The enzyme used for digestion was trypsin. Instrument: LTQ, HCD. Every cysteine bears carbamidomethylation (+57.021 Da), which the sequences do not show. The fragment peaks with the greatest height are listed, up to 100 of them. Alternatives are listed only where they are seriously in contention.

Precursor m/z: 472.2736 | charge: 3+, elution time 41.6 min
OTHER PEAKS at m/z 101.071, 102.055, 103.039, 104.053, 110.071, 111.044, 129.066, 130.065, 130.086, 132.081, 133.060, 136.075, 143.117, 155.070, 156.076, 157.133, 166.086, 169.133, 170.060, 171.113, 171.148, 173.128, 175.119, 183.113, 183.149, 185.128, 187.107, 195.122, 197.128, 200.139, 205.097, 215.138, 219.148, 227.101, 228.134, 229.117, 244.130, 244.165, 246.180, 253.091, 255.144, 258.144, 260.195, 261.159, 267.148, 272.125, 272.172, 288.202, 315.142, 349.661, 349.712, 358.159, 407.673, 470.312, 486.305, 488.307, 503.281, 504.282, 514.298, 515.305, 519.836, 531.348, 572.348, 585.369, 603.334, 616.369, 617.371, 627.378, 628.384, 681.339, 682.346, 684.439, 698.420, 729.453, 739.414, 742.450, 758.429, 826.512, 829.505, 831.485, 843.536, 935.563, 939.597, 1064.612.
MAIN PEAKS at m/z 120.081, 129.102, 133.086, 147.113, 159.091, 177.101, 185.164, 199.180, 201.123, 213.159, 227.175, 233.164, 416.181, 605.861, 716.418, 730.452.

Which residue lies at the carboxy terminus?
Lysine, written K.

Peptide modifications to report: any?
No, none.

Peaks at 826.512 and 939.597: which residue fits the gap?
A gap of 113.085 fits leucine or isoleucine (L/I), residue mass 113.084.

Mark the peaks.
y1 = 147.11; y3^2 = 195.12; y7 = 826.51; y8 = 939.60; y9^2 = 519.84; y11^2 = 605.86; b2 = 205.10; y1-H2O = 129.10; y1-NH3 = 130.09; y2-H2O = 258.14; a2 = 177.10; internal GDV = 272.13; E immonium = 102.06; F immonium = 120.08

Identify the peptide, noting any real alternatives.
GFGDVILRPALEK
Match confidence: secure, 99%

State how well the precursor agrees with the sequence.
Taking 472.2733 as the calculated m/z, the error equals +0.7 ppm.

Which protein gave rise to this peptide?
(thale cress) hypothetical protein (AT9943_LOCUS19349, A0A7G2F8C9), residues 375 to 387; number of other genes with the same peptide: 2.

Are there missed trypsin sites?
It has none.

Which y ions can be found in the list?
y1, y3, y7, y8, y9 and y11.